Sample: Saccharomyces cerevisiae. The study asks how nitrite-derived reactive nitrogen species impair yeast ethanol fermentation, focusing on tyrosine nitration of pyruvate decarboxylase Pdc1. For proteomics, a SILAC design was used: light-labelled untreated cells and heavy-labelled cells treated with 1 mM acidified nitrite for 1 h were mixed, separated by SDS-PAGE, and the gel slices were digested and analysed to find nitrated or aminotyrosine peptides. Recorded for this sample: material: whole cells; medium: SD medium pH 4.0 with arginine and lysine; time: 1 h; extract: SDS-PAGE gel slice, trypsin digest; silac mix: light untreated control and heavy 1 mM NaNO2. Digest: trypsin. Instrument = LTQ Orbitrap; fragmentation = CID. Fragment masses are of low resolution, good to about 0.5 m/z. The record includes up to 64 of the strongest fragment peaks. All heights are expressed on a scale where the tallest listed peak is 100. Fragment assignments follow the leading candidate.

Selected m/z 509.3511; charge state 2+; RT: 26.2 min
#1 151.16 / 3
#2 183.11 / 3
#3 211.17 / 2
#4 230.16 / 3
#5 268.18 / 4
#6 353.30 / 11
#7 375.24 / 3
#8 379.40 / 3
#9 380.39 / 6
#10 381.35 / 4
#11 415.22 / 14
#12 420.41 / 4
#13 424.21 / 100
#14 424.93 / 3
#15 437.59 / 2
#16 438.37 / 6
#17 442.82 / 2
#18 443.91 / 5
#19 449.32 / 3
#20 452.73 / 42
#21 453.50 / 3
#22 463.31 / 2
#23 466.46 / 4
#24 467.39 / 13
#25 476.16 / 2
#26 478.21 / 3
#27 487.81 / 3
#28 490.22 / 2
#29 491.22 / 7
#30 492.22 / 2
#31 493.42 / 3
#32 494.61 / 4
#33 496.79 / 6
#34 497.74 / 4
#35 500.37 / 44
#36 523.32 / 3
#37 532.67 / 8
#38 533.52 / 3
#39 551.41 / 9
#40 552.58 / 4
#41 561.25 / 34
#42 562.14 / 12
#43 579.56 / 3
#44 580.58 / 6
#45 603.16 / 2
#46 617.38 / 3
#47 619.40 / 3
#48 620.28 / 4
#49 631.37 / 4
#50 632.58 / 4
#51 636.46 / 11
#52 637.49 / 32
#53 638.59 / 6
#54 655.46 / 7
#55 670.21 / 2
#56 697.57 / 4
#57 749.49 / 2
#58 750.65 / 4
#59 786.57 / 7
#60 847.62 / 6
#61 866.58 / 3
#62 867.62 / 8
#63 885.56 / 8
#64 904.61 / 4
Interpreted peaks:
ion	m/z
y1	151.16
b3	268.18
a4	353.30
y3	380.39
b4	381.35
b5-H2O	420.41
y8²⁺	424.21
b5	438.37
y9²⁺	452.73
y4	467.39
precursor-H2O²⁺	500.37
b6	551.41
y5	580.58
y6-H2O	619.40
y6	637.49
y7	750.65
y8	847.62
b9	867.62
y9	904.61
Leading candidate: IGPLGLSPK[Label:2H(4)]K[Label:2H(4)]
Probability: 0.99
PTMs: a SILAC label on K9 and a SILAC label on K10
From protein: Large ribosomal subunit protein uL11A (RPL12A, P0CX53)
Measured neutral mass: 1016.688 Da